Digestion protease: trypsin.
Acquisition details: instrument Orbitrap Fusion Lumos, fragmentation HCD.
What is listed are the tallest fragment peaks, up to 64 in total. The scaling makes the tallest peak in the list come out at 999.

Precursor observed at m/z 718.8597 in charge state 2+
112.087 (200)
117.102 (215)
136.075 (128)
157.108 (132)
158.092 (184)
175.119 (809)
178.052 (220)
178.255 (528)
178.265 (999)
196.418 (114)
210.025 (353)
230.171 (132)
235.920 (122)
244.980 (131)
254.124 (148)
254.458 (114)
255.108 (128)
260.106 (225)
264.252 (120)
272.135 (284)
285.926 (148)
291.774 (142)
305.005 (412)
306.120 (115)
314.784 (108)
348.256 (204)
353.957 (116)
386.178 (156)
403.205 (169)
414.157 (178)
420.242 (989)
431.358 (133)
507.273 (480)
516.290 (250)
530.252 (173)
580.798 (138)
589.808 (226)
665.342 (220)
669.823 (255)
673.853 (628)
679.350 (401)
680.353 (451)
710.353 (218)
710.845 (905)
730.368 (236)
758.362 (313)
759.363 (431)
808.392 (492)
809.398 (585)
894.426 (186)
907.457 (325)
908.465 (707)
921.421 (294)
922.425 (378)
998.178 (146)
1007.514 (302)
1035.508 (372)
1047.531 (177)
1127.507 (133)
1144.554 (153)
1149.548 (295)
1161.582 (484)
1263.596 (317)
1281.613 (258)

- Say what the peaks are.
  175.119 -> y1, 403.205 -> y3, 516.290 -> y4, 679.350 -> y5, 808.392 -> y6, 907.457 -> y7, 260.106 -> b2, 530.252 -> b4, 758.362 -> b6, 921.421 -> b7, 157.108 -> y1-H2O, 158.092 -> y1-NH3, 272.135 -> y2-NH3, 386.178 -> y3-NH3, 580.798 -> y9-NH3^2, 730.368 -> a6, 112.087 -> imm(R-NH3), 136.075 -> imm(Y)

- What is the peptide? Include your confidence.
  VC(+57.02)NRVEYLNNR, almost certain

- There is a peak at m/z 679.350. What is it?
  Ion: y5. m/z: 679.350. Corresponds to the last 5 residues (YLNNR), charge 1+.